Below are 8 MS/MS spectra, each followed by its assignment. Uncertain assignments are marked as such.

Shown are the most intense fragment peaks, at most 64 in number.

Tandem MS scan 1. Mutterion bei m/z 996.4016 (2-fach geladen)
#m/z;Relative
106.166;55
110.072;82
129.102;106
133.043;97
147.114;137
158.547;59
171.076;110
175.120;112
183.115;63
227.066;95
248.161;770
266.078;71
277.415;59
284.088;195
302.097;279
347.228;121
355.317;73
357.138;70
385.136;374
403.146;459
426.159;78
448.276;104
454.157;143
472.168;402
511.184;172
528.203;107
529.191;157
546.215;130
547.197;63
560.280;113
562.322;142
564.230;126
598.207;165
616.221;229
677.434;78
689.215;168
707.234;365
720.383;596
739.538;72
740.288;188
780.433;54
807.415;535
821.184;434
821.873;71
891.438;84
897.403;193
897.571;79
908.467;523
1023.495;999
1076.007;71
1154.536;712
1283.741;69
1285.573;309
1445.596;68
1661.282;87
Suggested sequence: [Formyl]-ESGTSGC[Carbamidomethyl]MMDTSGTNTVTK, probability 85%; none of these, probability 15%
Monoisotopic mass: 1990.7918 Da
What each peak is:
- 129.102: y(1)-H2O
- 133.043: imm(C(cam))
- 147.114: y(1)
- 227.066: b(2)-H2O
- 248.161: y(2)
- 284.088: b(3)-H2O
- 302.097: b(3)
- 347.228: y(3)
- 385.136: b(4)-H2O
- 403.146: b(4)
- 448.276: y(4)
- 472.168: b(5)-H2O
- 529.191: b(6)-H2O
- 547.197: b(6)
- 562.322: y(5)
- 689.215: b(7)-H2O
- 707.234: b(7)
- 720.383: y(7)
- 807.415: y(8)
- 891.438: y(9)-NH3
- 908.467: y(9)
- 1023.495: y(10)
- 1154.536: y(11)
- 1285.573: y(12)
- 1445.596: y(13)

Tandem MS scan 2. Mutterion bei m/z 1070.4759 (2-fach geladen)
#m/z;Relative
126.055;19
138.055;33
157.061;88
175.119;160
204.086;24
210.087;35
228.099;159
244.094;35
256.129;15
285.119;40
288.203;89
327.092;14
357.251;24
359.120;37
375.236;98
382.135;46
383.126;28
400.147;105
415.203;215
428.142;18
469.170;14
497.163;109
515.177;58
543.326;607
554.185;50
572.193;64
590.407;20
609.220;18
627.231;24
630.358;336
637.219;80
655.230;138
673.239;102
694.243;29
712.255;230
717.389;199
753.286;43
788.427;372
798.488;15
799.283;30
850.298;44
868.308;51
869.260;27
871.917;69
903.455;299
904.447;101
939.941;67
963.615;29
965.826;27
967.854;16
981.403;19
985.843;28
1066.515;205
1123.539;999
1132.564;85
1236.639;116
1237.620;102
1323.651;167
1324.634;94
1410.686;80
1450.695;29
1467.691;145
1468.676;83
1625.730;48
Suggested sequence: [Formyl]-QAGDDGTGSSLGYDASSPASLR, probability 90%
Monoisotopic mass: 2138.9352 Da
What each peak is:
- 157.061: b(1)
- 175.119: y(1)
- 210.087: b(2)-H2O
- 228.099: b(2)
- 244.094: int. AGD
- 256.129: int. SPA
- 285.119: b(3)
- 288.203: y(2)
- 359.120: int. AGDD
- 375.236: y(3)
- 382.135: b(4)-H2O
- 400.147: b(4)
- 497.163: b(5)-H2O
- 515.177: b(5)
- 543.326: y(5)
- 554.185: b(6)-H2O
- 572.193: b(6)
- 630.358: y(6)
- 655.230: b(7)-H2O
- 673.239: b(7)
- 712.255: b(8)-H2O
- 717.389: y(7)
- 788.427: y(8)
- 799.283: b(9)-H2O
- 903.455: y(9)
- 1066.515: y(10)
- 1123.539: y(11)
- 1323.651: y(13)
- 1410.686: y(14)
- 1450.695: y(15)-NH3

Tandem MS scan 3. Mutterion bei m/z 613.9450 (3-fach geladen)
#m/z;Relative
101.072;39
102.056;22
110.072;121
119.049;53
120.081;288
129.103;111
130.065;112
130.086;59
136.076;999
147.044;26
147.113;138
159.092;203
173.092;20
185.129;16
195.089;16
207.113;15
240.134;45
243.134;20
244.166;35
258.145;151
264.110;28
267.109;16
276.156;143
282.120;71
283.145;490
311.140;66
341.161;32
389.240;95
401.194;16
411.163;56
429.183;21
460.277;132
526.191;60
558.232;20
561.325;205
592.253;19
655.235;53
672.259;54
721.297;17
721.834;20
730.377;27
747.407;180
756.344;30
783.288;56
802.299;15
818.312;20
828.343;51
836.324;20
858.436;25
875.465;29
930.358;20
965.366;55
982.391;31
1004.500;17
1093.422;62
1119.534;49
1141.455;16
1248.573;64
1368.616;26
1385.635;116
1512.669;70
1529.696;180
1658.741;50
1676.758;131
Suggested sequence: YFSGHEN[Deamidated]EQWTAIEK, probability 99%
Monoisotopic mass: 1838.8111 Da
What each peak is:
- 101.072: imm(Q)
- 102.056: imm(E)
- 110.072: imm(H)
- 120.081: imm(F)
- 129.103: y(1)-H2O
- 130.086: y(1)-NH3
- 136.076: imm(Y)
- 147.113: y(1)
- 159.092: imm(W)
- 173.092: int. TA
- 185.129: int. AI
- 195.089: int. GH
- 243.134: int. IE
- 258.145: y(2)-H2O
- 264.110: int. SGH-H2O
- 267.109: int. HE
- 276.156: y(2)
- 282.120: int. SGH
- 283.145: a(2)
- 311.140: b(2)
- 389.240: y(3)
- 411.163: int. SGHE
- 460.277: y(4)
- 561.325: y(5)
- 592.253: b(5)
- 721.297: b(6)
- 721.834: y(12)^2+
- 730.377: y(6)-NH3
- 747.407: y(6)
- 756.344: y(13)-H2O^2+
- 818.312: b(7)-H2O
- 836.324: b(7)
- 858.436: y(7)-NH3
- 875.465: y(7)
- 965.366: b(8)
- 1004.500: y(8)
- 1093.422: b(9)
- 1119.534: y(9)
- 1248.573: y(10)
- 1368.616: y(11)-NH3
- 1385.635: y(11)
- 1512.669: y(13)-NH3
- 1529.696: y(13)
- 1658.741: y(14)-H2O
- 1676.758: y(14)

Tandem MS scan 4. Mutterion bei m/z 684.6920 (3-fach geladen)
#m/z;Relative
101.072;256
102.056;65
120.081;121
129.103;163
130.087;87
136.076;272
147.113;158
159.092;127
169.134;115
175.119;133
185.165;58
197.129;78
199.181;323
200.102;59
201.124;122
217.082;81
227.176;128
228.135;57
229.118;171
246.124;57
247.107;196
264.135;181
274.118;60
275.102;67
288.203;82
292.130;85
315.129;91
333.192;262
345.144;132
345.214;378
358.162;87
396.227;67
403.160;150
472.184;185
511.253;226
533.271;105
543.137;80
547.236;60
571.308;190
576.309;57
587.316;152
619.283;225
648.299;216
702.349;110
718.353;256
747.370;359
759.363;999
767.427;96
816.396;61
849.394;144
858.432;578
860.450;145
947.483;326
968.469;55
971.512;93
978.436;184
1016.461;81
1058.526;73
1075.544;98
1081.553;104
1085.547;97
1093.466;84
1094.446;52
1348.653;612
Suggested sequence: LISEQPVAQ[Deamidated]NLVGDNQPTK, probability 65%; LISEQPVAQN[Deamidated]LVGDNQPTK, probability 30%
The doubt is over which residue is modified.
What each peak is, taking the likeliest candidate:
- 101.072: imm(Q)
- 102.056: imm(E)
- 129.103: y(1)-H2O
- 130.087: y(1)-NH3
- 147.113: y(1)
- 199.181: a(2)
- 227.176: b(2)
- 228.135: y(4)-H2O^2+
- 315.129: int. AQ[Deamidated]N
- 345.144: int. SEQ
- 345.214: y(3)
- 396.227: int. QPVA
- 511.253: int. PVAQ[Deamidated]N
- 571.308: b(5)
- 587.316: y(5)
- 702.349: y(6)
- 759.363: y(7)
- 767.427: b(7)
- 858.432: y(8)
- 971.512: y(9)
- 1081.553: b(10)

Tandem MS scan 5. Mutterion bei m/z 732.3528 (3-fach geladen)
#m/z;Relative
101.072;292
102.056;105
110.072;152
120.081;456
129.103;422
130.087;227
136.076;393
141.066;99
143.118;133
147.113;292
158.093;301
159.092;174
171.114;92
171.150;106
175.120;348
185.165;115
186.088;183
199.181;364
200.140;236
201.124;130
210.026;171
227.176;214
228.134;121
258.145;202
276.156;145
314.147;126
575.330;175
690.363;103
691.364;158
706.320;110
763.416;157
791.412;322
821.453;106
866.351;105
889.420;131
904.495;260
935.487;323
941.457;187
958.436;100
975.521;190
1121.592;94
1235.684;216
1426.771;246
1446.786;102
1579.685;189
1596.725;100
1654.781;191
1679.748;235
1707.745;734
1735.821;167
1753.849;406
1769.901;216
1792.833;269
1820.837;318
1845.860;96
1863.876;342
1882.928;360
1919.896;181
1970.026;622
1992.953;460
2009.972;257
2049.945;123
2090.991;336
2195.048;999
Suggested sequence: NAQQVMLQAQEATQQLVEK plus a calcium ion in place of two protons (+37.947 Da), site not determined, probability 90%
What each peak is:
- 101.072: imm(Q)
- 102.056: imm(E)
- 129.103: y(1)-H2O
- 130.087: y(1)-NH3
- 147.113: y(1)
- 158.093: a(2)
- 186.088: b(2)
- 258.145: y(2)-H2O
- 276.156: y(2)
- 314.147: b(3)
- 941.457: y(16)^2+
- 1579.685: b(14)
- 1654.781: y(14)
- 1679.748: a(15)
- 1707.745: b(15)
- 1753.849: y(15)
- 1792.833: a(16)
- 1820.837: b(16)
- 1919.896: b(17)
- 1992.953: y(17)-NH3
- 2009.972: y(17)
- 2195.048: precursor

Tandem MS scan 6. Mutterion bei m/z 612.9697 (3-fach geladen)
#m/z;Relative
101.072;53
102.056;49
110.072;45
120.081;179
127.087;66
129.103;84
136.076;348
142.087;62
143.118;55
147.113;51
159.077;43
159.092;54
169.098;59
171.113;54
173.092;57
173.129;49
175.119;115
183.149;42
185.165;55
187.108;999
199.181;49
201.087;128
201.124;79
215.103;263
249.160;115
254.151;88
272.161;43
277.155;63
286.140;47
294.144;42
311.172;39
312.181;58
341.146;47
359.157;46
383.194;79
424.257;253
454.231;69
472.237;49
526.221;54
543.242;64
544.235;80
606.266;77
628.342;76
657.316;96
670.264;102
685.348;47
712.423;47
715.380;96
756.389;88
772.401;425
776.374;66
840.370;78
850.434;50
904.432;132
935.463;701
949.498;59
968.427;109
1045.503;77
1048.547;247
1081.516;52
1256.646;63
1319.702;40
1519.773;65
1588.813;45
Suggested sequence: TGDAAQIVIGAGINM[Oxidation]AM[Dioxidation]R, probability 40%; none of these, probability 60%
What each peak is:
- 101.072: imm(Q)
- 159.077: b(2)
- 175.119: y(1)
- 526.221: b(6)-H2O
- 544.235: b(6)
- 606.266: y(5)-CH4SO
- 657.316: b(7)
- 670.264: y(5)
- 756.389: b(8)
- 776.374: y(7)-CH4SO
- 840.370: y(7)
- 904.432: y(9)-CH4SO
- 968.427: y(9)
- 1081.516: y(10)

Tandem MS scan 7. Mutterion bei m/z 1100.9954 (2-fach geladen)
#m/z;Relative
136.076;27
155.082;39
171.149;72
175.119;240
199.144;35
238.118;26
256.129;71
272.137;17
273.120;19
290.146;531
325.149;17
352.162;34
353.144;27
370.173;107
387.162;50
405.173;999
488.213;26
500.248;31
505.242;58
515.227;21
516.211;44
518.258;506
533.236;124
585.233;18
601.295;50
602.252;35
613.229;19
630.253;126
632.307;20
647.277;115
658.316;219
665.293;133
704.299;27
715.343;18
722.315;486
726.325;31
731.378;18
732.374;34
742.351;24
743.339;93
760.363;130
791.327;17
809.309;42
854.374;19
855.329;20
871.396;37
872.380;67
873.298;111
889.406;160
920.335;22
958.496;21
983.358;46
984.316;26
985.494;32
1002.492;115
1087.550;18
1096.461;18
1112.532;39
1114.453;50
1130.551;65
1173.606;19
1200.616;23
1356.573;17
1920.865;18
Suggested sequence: VVPGTNYNLEIQC[Trioxidation]GM[Oxidation]IDDR, probability 90%
Monoisotopic mass: 2199.9776 Da
What each peak is:
- 136.076: imm(Y)
- 155.082: int. PG
- 171.149: a(2)
- 175.119: y(1)
- 199.144: b(2)
- 238.118: int. PGT-H2O
- 256.129: int. PGT
- 272.137: y(2)-H2O
- 273.120: y(2)-NH3
- 290.146: y(2)
- 370.173: int. PGTN
- 387.162: y(3)-H2O
- 405.173: y(3)
- 500.248: y(4)-H2O
- 505.242: int. NYNL
- 518.258: y(4)
- 533.236: int. PGTNY
- 601.295: y(5)-CH4SO
- 647.277: y(5)-H2O
- 658.316: y(6)-CH4SO
- 665.293: y(5)
- 704.299: y(6)-H2O
- 722.315: y(6)
- 731.378: b(7)
- 809.309: y(7)-CH4SO
- 958.496: b(9)
- 983.358: y(8)-H2O
- 1087.550: b(10)
- 1114.453: y(9)
- 1356.573: y(11)

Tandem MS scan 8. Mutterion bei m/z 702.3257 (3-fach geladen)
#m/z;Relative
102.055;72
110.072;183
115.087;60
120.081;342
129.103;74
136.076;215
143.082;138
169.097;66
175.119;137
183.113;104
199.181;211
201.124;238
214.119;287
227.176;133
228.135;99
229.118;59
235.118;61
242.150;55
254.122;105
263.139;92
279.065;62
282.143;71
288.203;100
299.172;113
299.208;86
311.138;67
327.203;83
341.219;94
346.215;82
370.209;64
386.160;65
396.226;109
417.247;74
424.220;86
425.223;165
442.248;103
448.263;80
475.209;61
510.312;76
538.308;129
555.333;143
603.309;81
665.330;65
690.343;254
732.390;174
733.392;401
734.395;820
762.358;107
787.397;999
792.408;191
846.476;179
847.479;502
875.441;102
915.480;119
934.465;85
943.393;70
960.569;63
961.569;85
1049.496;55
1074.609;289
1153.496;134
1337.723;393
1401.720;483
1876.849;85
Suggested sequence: EVAAGHTNIM[Dioxidation]DFPSADEIR, probability 90%
Monoisotopic mass: 2103.9531 Da
What each peak is:
- 102.055: a(1)
- 110.072: imm(H)
- 120.081: imm(F)
- 175.119: y(1)
- 201.124: a(2)
- 229.118: b(2)
- 242.150: int. VAA
- 282.143: b(3)-H2O
- 288.203: y(2)
- 299.172: int. VAAG
- 417.247: y(3)
- 603.309: y(5)
- 690.343: y(6)
- 762.358: b(8)-H2O
- 787.397: y(7)
- 875.441: b(9)-H2O
- 934.465: y(8)
- 1049.496: y(9)
- 1153.496: b(11)-H2O
- 1876.849: y(17)

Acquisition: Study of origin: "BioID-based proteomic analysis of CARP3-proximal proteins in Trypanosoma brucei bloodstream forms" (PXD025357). The sample was obtained from Trypanosoma brucei. Enzyme: trypsin. Data were collected on Q Exactive. Fragment peaks have been charge-reduced to 1+ wherever their charge could be determined.